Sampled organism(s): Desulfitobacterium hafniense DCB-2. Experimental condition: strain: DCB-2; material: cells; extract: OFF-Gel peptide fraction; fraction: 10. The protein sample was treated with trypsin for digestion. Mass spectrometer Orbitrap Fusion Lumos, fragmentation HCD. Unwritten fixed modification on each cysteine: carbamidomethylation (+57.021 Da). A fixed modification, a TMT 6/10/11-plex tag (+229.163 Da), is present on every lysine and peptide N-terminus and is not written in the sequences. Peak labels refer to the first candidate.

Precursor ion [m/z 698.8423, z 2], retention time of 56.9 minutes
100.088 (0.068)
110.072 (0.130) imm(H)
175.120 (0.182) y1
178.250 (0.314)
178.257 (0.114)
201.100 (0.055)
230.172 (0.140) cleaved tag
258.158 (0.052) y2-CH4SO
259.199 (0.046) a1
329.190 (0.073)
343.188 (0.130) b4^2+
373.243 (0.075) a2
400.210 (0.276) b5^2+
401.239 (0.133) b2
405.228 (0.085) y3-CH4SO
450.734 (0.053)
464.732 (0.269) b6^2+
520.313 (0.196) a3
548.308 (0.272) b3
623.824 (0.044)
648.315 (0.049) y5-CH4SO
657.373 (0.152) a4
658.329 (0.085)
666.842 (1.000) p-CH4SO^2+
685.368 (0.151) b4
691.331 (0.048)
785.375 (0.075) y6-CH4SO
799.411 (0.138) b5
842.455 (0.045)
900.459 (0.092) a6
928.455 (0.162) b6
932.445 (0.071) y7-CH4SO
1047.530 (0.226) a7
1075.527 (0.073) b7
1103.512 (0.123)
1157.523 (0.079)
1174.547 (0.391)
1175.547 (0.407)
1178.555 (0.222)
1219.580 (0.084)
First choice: GNFHNEFM[+15.9949]R (secure)
Modified residues: oxidation on M8
Elemental formula: C58[13C]4H90N17[15N]O17S
Error: +10.3 ppm
Intensity explained: 65%
Bond coverage: 7 of 8
Protein match: 4Fe-4S ferredoxin iron-sulfur binding domain protein (Dhaf_0675, B8FVV4)
Organism: Desulfitobacterium hafniense
Neutral mass: 1395.670 Da
Cleavage: one end was not made by the enzyme
Order taken from the database: G1-N2